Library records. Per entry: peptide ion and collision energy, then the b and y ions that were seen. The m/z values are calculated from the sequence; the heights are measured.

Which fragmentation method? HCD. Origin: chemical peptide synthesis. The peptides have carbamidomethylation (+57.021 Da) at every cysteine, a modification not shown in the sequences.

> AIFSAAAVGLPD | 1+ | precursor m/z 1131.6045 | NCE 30
185.128 14 b2
231.098 62 y2
490.266 46 b5
561.303 96 b6
632.340 100 b7
713.383 17 y8
731.409 41 b8
788.430 64 b9

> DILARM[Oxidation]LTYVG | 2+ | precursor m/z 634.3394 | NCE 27
175.108 35 y2
229.118 18 b2
338.171 8 y3
342.202 7 b3
358.692 2 b6^2+
413.239 3 b4
415.234 3 b7^2+
439.219 1 y4
465.758 21 b8^2+
547.289 15 b9^2+
569.341 3 b5
596.823 4 b10^2+
716.376 4 b6
829.460 16 b7
855.439 4 y7
926.476 7 y8
930.508 51 b8
1039.560 10 y9
1093.571 100 b9

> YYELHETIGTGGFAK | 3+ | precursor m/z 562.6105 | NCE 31
147.113 21 y1
218.150 21 y2
290.658 4 y6^2+
327.134 17 b2
353.663 3 b5^2+
365.218 7 y3
418.185 6 b6^2+
422.240 7 y4
456.177 7 b3
468.709 5 b7^2+
479.261 31 y5
559.285 70 y11^2+
569.261 2 b4
580.309 20 y6
615.828 23 y12^2+
637.330 100 y7
661.307 2 b12^2+
680.349 35 y13^2+
706.320 6 b5
750.414 26 y8
761.880 68 y14^2+
835.362 7 b6
851.462 38 y9
936.410 19 b7
980.505 42 y10
1049.494 2 b8
1106.515 2 b9
1117.564 11 y11
1230.648 3 y12

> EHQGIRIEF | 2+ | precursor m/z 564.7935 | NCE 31
166.086 6 y1
267.109 57 b2
361.191 2 b6^2+
395.167 14 b3
417.733 3 b7^2+
452.189 1 b4
482.254 9 b8^2+
500.272 29 y8^2+
564.314 19 y4
677.398 6 y5
721.374 2 b6
734.420 70 y6
862.478 100 y7
963.501 2 b8

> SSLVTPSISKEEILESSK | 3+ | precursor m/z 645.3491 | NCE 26
175.071 9 b2
234.145 1 y2
288.155 15 b3
321.177 3 y3
387.224 7 b4
450.219 2 y4
488.271 4 b5
563.304 3 y5
575.304 1 y10^2+
631.846 2 y11^2+
675.362 5 y12^2+
676.388 3 y6
723.888 78 y13^2+
774.412 100 y14^2+
805.430 2 y7
823.946 65 y15^2+
872.472 1 b9
880.488 34 y16^2+
924.004 3 y17^2+
934.473 4 y8
1062.568 2 y9
1149.600 3 y10
1446.769 1 y13

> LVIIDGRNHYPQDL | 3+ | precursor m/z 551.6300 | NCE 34
132.102 20 y1
213.160 64 b2
247.129 13 y2
326.244 5 b3
375.187 9 y3
472.240 100 y4
509.793 2 b9^2+
550.268 11 y9^2+
591.325 1 b10^2+
607.781 10 y10^2+
635.304 13 y5
664.323 23 y11^2+
720.865 35 y12^2+
761.394 4 b13^2+
770.399 7 y13^2+
772.362 2 y6
881.520 2 b8
1018.579 3 b9
1099.528 3 y9
1181.643 3 b10
1214.555 12 y10
1327.639 4 y11

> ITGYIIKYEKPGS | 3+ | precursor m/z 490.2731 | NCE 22
215.139 17 b2
260.124 4 y3
404.714 1 y7^2+
435.224 2 b4
461.256 2 y8^2+
517.798 3 y9^2+
548.308 1 b5
599.329 3 y10^2+
627.840 85 y11^2+
678.364 100 y12^2+
680.325 4 y6
808.420 2 y7

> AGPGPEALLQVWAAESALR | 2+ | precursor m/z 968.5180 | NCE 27
175.119 4 y1
283.140 7 b4
288.203 2 y2
359.240 2 y3
380.193 2 b5
446.272 9 y4
509.235 8 b6
575.315 8 y5
580.273 11 b7
646.352 12 y6
693.357 18 b8
717.389 19 y7
806.441 19 b9
827.452 12 y15^2+
903.468 42 y8
904.489 100 y17^2+
932.999 10 y18^2+
934.499 8 b10
1002.537 25 y9
1033.568 12 b11
1130.595 35 y10
1219.647 3 b12
1243.679 30 y11
1290.684 3 b13
1356.763 18 y12
1361.721 1 b14
1427.801 9 y13
1490.764 1 b15
1653.896 7 y15
1710.917 3 y16

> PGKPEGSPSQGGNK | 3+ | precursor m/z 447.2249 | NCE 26
147.113 4 y1
155.081 4 b2
252.132 3 y5^2+
255.140 3 b5^2+
261.156 2 y2
283.176 19 b3
283.650 3 b6^2+
318.177 2 y3
327.166 19 b7^2+
344.175 100 y7^2+
375.199 29 y4
375.693 10 b8^2+
380.229 1 b4
387.691 6 y8^2+
419.209 9 b9^2+
483.238 5 b10^2+
503.257 16 y5
509.272 5 b5
511.749 1 b11^2+
529.249 13 y11^2+
540.259 2 b12^2+
566.293 8 b6
590.289 39 y6
593.297 1 y12^2+
597.281 2 b13^2+
621.807 24 y13^2+
653.325 43 b7
687.342 64 y7
774.374 3 y8
831.396 7 y9
837.410 3 b9
1057.491 4 y11

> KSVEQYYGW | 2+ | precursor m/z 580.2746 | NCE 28
205.097 95 y1
262.119 100 y2
315.203 5 b3
425.182 14 y3
444.245 9 b4
572.304 17 b5
588.245 5 y4
735.367 45 b6
898.430 66 b7
955.452 60 b8

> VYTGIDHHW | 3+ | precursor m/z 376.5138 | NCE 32
205.097 18 y1
263.139 4 b2
342.156 100 y2
354.167 6 y5^2+
382.677 15 y6^2+
433.201 14 y7^2+
479.215 44 y3
594.242 33 y4
707.326 11 y5
764.347 37 y6
865.395 17 y7